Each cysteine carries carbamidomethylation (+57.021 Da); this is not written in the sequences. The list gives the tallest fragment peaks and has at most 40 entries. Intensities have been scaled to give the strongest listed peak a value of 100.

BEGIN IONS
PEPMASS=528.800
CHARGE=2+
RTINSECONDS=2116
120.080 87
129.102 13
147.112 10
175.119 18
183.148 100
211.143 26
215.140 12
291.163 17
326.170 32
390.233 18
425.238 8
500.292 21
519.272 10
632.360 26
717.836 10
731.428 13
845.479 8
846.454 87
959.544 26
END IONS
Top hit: PIDVIEVGSK [99%]
Modifications: none; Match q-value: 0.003; Source protein: Inorganic pyrophosphatase 1 (pyp-1, Q18680); Species: Caenorhabditis elegans; Precursor neutral mass: 1055.585 Da; Specificity: one end was not made by the enzyme
Identified fragments:
- 129.102: y1-H2O
- 147.112: y1
- 183.148: a2
- 211.143: b2
- 291.163: y3
- 326.170: b3
- 390.233: y4
- 425.238: b4
- 519.272: y5
- 632.360: y6
- 731.428: y7
- 846.454: y8
- 959.544: y9

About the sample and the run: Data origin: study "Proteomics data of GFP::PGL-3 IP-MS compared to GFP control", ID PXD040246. The sample is from Caenorhabditis elegans. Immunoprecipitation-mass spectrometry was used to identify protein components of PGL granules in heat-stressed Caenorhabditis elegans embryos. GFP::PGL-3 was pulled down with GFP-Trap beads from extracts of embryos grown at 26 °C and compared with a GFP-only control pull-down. Experimental condition: material: embryos; treatment: heat stress (26 °C); extract: GFP-Trap immunoprecipitation. Digestion of the proteins employed trypsin. Which instrument and fragmentation? Orbitrap Exploris 480 and HCD.